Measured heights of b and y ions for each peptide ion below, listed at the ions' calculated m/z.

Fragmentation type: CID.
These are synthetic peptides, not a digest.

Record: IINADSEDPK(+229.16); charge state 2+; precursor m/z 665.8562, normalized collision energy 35
227.175 3 b2
341.218 8 b3
376.276 10 y1
412.255 8 b4
460.232 2 y6²⁺
473.328 100 y2
495.751 2 y7²⁺
527.282 15 b5
552.772 33 y8²⁺
588.355 63 y3
609.314 10 y9²⁺
614.314 11 b6
717.398 17 y4
743.357 14 b7
804.430 29 y5
858.384 47 b8
919.457 29 y6
955.437 2 b9
990.494 10 y7
1104.537 10 y8

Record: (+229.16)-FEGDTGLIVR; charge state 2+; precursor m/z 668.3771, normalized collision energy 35
377.239 9 b1
387.271 2 y3
500.355 1 y4
506.281 18 b2
557.377 4 y5
563.303 3 b3
658.425 100 y6
678.330 89 b4
773.452 2 y7
779.377 2 b5
830.473 17 y8
836.399 11 b6
949.483 19 b7
959.516 13 y9
1062.567 18 b8
1161.635 15 b9

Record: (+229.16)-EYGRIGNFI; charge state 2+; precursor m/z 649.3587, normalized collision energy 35
279.170 10 y2
359.213 42 b1
360.214 8 y6²⁺
368.203 29 b4²⁺
388.724 5 y7²⁺
393.213 2 y3
424.745 3 b5²⁺
450.235 1 y4
453.256 7 b6²⁺
510.277 58 b7²⁺
522.276 22 b2
563.319 7 y5
579.298 15 b3
583.811 100 b8²⁺
719.420 28 y6
735.399 10 b4
776.441 25 y7
848.483 2 b5
905.504 3 b6
939.505 83 y8
1019.547 7 b7
1166.616 1 b8

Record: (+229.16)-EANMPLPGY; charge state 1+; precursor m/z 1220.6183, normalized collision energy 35
359.213 3 b1
430.250 5 b2
544.293 30 b3
546.292 2 y5
675.333 59 b4
677.333 2 y6
772.386 19 b5
885.470 100 b6
982.523 2 b7
1039.544 11 b8

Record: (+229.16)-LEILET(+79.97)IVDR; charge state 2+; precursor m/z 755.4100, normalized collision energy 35
290.146 18 y2
342.160 4 y5²⁺
343.254 35 b1
389.214 20 y3
463.223 12 y7²⁺
472.297 49 b2
502.298 100 y4
519.765 8 y8²⁺
584.286 15 y9²⁺
585.381 85 b3
683.312 26 y5
698.465 82 b4
812.355 6 y6
827.508 70 b5
925.439 17 y7
1008.522 2 b6
1038.523 18 y8
1121.606 4 b7
1167.566 8 y9
1220.674 31 b8
1335.701 61 b9

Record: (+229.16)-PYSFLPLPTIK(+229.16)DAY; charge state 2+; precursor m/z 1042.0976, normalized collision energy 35
490.286 9 b2
577.318 19 b3
724.387 49 b4
725.403 25 y4
837.471 78 b5
838.487 33 y5
858.529 8 b11²⁺
916.042 85 b12²⁺
934.524 5 b6
939.535 3 y6
951.561 22 b13²⁺
1047.608 10 b7
1149.672 4 y8
1245.708 5 b9
1246.724 100 y9
1358.792 3 b10
1359.808 19 y10
1506.877 6 y11
1593.909 6 y12
1756.972 1 y13

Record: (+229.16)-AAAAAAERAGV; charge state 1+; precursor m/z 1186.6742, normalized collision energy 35
372.244 21 b2
402.246 24 y4
443.282 51 b3
514.319 81 b4
531.289 3 y5
585.356 100 b5
602.326 7 y6
656.393 81 b6
673.363 11 y7
744.400 10 y8
785.435 96 b7
815.437 13 y9
886.474 12 y10
941.537 74 b8
1012.574 30 b9
1069.595 26 b10

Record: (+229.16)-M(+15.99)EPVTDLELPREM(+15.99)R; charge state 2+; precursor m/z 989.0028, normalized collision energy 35
506.248 11 b2
704.351 11 y5
736.382 11 y12²⁺
817.435 22 y6
901.947 11 b13²⁺
918.444 100 b6
1059.562 78 y8
1160.571 22 b8
1273.655 11 b9
1471.757 11 y12
1655.851 11 b12

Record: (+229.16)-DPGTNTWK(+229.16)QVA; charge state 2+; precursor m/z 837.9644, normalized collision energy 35
345.197 66 b1
442.250 1 b2
481.287 1 y6²⁺
499.271 3 b3
600.319 3 b4
665.869 16 y10²⁺
674.440 15 y4
679.877 27 b8²⁺
714.362 7 b5
743.906 100 b9²⁺
793.441 51 b10²⁺
815.410 13 b6
860.519 11 y5
961.567 9 y6
1001.489 6 b7
1075.610 8 y7
1176.657 5 y8
1233.679 3 y9
1330.732 93 y10
1358.747 2 b8

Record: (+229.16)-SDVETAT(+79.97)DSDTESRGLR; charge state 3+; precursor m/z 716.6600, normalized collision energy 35
251.166 1 y4²⁺
288.203 2 y2
294.682 24 y5²⁺
317.202 3 b1
345.224 9 y3
359.204 4 y6²⁺
409.728 77 y7²⁺
432.229 14 b2
467.241 12 y8²⁺
501.326 14 y4
510.757 100 y9²⁺
531.298 11 b3
568.271 80 y10²⁺
588.358 14 y5
658.778 29 y11²⁺
660.340 30 b4
694.296 21 y12²⁺
744.820 9 y13²⁺
761.388 10 b5
809.341 12 y14²⁺
818.448 6 y7
832.425 14 b6
858.875 23 y15²⁺
902.378 13 b14²⁺
916.389 14 y16²⁺
930.889 12 b15²⁺
933.475 1 y8
987.431 35 b16²⁺
1013.439 3 b7
1128.466 12 b8
1135.534 1 y10
1316.548 1 y11
1330.525 11 b10
1387.585 1 y12
1560.615 3 b12

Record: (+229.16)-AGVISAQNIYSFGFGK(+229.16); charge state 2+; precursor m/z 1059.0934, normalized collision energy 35
301.207 8 b1
358.229 30 b2
376.276 24 y1
433.297 32 y2
457.297 74 b3
570.381 60 b4
580.366 17 y3
631.343 2 y9²⁺
637.387 62 y4
657.413 51 b5
728.450 25 b6
730.890 3 y11²⁺
774.406 2 y12²⁺
784.456 46 y5
830.948 4 y13²⁺
856.509 49 b7
871.488 69 y6
880.483 2 y14²⁺
970.552 70 b8
1034.551 100 y7
1083.636 47 b9
1147.635 33 y8
1246.699 50 b10
1261.678 46 y9
1333.731 24 b11
1389.736 34 y10
1460.774 41 y11
1480.800 15 b12
1537.821 11 b13
1547.806 51 y12
1660.890 30 y13
1684.890 10 b14
1741.911 10 b15
1759.958 10 y14
1816.979 15 y15

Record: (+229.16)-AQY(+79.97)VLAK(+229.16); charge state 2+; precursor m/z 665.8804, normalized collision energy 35
301.207 47 b1
376.276 100 y1
429.266 36 b2
447.313 66 y2
515.780 7 y6²⁺
560.397 54 y3
659.465 22 y4
672.296 17 b3
771.364 55 b4
884.448 63 b5
902.495 27 y5
955.485 84 b6
1030.554 6 y6

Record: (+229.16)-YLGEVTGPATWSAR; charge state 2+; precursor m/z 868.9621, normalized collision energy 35
333.188 4 y3
393.234 58 b1
394.706 6 y7²⁺
473.741 1 y9²⁺
506.318 42 b2
519.267 9 y4
563.339 22 b3
587.796 2 y11²⁺
620.315 9 y5
691.352 9 y6
692.382 100 b4
788.405 26 y7
791.450 69 b5
845.426 64 y8
892.498 39 b6
946.474 77 y9
949.519 31 b7
1045.542 66 y10
1046.572 25 b8
1117.609 18 b9
1174.585 23 y11
1218.657 17 b10
1231.607 97 y12
1344.691 79 y13
1404.736 5 b11
1491.768 5 b12
1562.805 11 b13

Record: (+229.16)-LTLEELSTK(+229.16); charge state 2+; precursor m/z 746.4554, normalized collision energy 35
343.254 46 b1
376.276 34 y1
444.302 46 b2
477.323 37 y2
557.386 38 b3
564.355 79 y3
575.332 1 y8²⁺
677.440 75 y4
686.429 75 b4
806.482 68 y5
815.471 78 b5
928.555 55 b6
935.525 60 y6
1015.587 32 b7
1048.609 45 y7
1116.635 8 b8
1149.656 100 y8